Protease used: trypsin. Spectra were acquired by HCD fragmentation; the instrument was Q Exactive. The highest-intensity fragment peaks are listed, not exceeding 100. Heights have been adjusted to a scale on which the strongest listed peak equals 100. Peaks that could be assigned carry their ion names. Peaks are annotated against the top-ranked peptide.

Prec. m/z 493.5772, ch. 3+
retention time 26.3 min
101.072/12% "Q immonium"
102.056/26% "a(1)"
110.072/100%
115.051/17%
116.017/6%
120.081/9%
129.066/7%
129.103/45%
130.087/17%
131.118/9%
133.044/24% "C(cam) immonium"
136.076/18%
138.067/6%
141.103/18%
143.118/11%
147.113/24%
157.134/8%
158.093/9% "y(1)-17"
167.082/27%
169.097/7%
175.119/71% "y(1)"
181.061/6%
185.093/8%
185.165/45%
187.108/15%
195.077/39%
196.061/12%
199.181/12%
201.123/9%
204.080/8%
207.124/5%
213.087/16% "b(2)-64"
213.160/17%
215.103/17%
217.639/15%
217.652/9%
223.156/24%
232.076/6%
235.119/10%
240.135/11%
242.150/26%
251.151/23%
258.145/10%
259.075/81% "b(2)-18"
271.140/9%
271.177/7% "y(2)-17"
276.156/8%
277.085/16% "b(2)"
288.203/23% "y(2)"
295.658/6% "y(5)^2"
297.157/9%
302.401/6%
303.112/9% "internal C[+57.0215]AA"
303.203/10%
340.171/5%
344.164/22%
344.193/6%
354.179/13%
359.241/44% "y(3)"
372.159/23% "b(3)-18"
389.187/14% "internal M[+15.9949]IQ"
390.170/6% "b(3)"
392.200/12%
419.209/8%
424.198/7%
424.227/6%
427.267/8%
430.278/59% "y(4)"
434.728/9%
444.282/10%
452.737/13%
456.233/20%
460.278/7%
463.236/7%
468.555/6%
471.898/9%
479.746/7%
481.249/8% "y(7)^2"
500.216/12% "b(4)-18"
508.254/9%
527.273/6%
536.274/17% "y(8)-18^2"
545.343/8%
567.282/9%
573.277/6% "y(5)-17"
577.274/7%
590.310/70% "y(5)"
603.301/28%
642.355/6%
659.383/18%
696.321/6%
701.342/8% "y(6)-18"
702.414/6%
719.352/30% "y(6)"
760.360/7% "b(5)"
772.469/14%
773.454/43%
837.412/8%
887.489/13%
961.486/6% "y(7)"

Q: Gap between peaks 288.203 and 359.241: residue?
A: Spacing 71.038 -> alanine (A), residue mass 71.037.

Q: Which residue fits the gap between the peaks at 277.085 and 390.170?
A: Gap: 113.085 | Match: leucine or isoleucine (L/I) | Residue mass: 113.084

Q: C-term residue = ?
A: Arginine, written R.

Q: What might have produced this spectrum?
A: EM[+15.9949]IQK[+114.0429]EC[+57.0215]AAIR [99%]